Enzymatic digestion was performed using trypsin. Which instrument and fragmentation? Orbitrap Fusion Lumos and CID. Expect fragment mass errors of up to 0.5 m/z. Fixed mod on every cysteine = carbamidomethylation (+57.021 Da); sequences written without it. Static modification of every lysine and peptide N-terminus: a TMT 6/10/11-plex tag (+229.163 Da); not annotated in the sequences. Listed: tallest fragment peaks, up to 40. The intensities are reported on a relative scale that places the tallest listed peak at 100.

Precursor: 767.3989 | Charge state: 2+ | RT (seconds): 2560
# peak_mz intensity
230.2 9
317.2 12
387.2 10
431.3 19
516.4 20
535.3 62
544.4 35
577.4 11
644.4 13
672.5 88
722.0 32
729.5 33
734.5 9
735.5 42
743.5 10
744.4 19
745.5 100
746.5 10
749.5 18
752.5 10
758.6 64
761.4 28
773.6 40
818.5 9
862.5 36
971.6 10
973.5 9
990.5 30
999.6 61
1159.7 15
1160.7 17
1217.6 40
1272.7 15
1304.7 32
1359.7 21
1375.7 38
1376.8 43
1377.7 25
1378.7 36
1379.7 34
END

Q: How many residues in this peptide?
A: The peptide has 12 residues.

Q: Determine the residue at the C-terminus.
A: Arginine [R].

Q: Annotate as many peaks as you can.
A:
mz,ion
535.3,y4
761.4,y6
862.5,y7
990.5,y8
1160.7,y10
1217.6,y11
317.2,b1
431.3,b3
544.4,b4
672.5,b5
773.6,b6
999.6,b8
1159.7,b9
1272.7,b10
1359.7,b11
743.5,y6-H2O
744.4,y6-NH3
973.5,y8-NH3
516.4,a4
644.4,a5
971.6,a8
758.6,precursor-H2O++

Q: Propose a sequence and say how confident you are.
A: SGGLQTPECLSR
Certainty: firm, 99%